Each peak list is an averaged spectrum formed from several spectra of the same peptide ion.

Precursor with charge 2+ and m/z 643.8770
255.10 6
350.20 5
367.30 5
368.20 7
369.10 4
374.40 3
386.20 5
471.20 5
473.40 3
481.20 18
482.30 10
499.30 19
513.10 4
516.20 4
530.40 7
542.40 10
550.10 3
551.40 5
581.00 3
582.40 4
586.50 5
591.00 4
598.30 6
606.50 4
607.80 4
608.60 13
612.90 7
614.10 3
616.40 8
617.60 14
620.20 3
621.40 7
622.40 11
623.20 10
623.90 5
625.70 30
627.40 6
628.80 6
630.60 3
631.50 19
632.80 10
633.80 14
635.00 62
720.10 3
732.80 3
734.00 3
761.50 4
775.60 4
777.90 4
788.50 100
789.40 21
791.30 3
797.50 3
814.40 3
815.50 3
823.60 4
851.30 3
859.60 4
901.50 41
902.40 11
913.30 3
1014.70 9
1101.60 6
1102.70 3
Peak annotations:
374.40 → y3
473.40 → y4
788.50 → y7
901.50 → y8
1014.70 → y9
1101.60 → y10
608.60 → y11(2+)
386.20 → b4
499.30 → b5
814.40 → b8
542.40 → y10-18(2+)
255.10 → b3-18
368.20 → b4-18
481.20 → b5-18
797.50 → b8-17
635.00 → precursor-18(2+)
789.40 → y7 M+1
902.40 → y8 M+1
1102.70 → y10 M+1
Candidate: ANSILPAFVNLK
Estimated probability: 99%
PTMs: none
Molecular formula: C60H99N15O16
Bond coverage: 7 of 11

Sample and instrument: Source organism: Schizosaccharomyces pombe. Tandem mass spectra were obtained by CID. Low-resolution MS/MS; allow 0.5 m/z on fragment masses.